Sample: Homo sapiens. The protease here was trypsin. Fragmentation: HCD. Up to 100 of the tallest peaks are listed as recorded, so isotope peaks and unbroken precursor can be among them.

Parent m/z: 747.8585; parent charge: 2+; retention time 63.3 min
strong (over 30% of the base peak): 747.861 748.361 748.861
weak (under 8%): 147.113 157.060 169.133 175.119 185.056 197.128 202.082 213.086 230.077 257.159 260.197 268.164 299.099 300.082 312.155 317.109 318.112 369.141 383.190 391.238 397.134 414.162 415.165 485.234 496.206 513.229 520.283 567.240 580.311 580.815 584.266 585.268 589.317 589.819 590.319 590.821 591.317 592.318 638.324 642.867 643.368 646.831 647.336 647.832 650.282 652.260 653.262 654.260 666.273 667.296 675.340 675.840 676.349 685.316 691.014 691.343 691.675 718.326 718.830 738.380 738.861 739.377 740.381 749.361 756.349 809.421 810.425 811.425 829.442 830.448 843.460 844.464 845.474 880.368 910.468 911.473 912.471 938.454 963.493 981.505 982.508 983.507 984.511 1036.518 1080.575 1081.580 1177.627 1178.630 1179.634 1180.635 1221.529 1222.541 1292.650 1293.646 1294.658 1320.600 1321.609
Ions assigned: 589.317 = y(11)^2, 981.505 = y(9), 1177.627 = y(11), 317.109 = b(3), 910.468 = y(8), 589.819 = y(11)^2 13C, 1178.630 = y(11) 13C, 809.421 = y(7), 202.082 = b(2), 982.508 = y(9) 13C, 738.380 = y(6), 911.473 = y(8) 13C, 584.266 = b(6), 590.319 = y(11)^2 13C2, 1292.650 = y(12), 1179.634 = y(11) 13C2, 1080.575 = y(10), 646.831 = y(12)^2, 300.082 = b(3)-17, 513.229 = b(5), 810.425 = y(7) 13C, 169.133 = internal-PV-28, 983.507 = y(9) 13C2, 739.377 = y(6) 13C, 197.128 = internal-PV, 1293.646 = y(12) 13C, 912.471 = y(8) 13C2, 1081.580 = y(10) 13C, 397.134 = b(4)-17, 580.311 = y(11)-18^2, 685.316 = b(7), 414.162 = b(4), 312.155 = internal-DPV, 647.336 = y(12)^2 13C, 147.113 = y(1), 318.112 = b(3) 13C, 520.283 = y(4), 391.238 = y(3), 185.056 = b(2)-17, 496.206 = b(5)-17, 738.861 = prec-17^2, 260.197 = y(2), 383.190 = internal-DPVA, 268.164 = internal-PVA, 590.821 = y(11)^2 13C3, 585.268 = b(6) 13C, 299.099 = b(3)-18, 811.425 = y(7) 13C2, 485.234 = a(5), 756.349 = b(8), 580.815 = y(11)-18^2 13C, 1294.658 = y(12) 13C2, 638.324 = y(12)-17^2, 213.086 = internal-DP, 740.381 = y(6) 13C2, 963.493 = y(9)-18, 567.240 = b(6)-17, 647.832 = y(12)^2 13C2, 230.077 = internal-ND, 1180.635 = y(11) 13C3, 415.165 = b(4) 13C, 984.511 = y(9) 13C3
Candidates, best first:
1. SNDPVATAFAEMLK selected as M+1 | 0.90
Molecular formula: C65H104N16O22S
Monoisotopic mass: 1492.7232 Da
Matched intensity: 17%
Bond coverage: 11 of 13
Species: Homo sapiens
Neutral mass: 1493.702 Da (M+1 peak)
Order taken from the database: S1-N2, F9-A10